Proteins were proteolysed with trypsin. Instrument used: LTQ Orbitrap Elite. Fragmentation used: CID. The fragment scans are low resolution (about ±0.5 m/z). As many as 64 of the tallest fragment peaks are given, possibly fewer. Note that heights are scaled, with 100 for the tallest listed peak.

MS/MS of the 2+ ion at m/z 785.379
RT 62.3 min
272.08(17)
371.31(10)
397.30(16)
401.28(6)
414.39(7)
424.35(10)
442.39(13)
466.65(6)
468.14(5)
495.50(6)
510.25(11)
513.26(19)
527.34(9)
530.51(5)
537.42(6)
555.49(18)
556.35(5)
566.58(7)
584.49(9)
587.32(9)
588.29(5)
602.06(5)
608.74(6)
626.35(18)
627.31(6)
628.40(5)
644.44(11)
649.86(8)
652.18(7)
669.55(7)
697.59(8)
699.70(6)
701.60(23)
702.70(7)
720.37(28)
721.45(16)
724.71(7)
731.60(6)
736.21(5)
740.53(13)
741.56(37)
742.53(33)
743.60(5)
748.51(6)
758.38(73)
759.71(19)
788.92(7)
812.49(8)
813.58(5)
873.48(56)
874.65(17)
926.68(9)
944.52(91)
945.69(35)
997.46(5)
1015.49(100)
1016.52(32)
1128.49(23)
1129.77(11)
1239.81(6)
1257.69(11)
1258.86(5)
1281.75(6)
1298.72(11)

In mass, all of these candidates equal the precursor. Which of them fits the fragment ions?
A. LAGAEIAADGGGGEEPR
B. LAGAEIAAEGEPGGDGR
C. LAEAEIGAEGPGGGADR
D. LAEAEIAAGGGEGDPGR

A (LAGAEIAADGGGGEEPR). Count of matched b and y ions: 19 for A, 9 for B, 2 for C and 3 for D.

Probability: 0.99
Marked peaks:
mz,ion
272.08,y2
401.28,y3
530.51,y4
587.32,y5
644.44,y6
701.60,y7
758.38,y8
873.48,y9
944.52,y10
1015.49,y11
1128.49,y12
1257.69,y13
442.39,b5
555.49,b6
697.59,b8
812.49,b9
926.68,b11
1298.72,b15
513.26,y4-NH3
740.53,y8-H2O
997.46,y11-H2O
1239.81,y13-H2O
424.35,b5-H2O
537.42,b6-H2O
414.39,a5
527.34,a6
669.55,a8
626.35,b7 or y6-H2O
556.35,b6 isotope
702.70,y7 isotope
874.65,y9 isotope
945.69,y10 isotope
1016.52,y11 isotope
1258.86,y13 isotope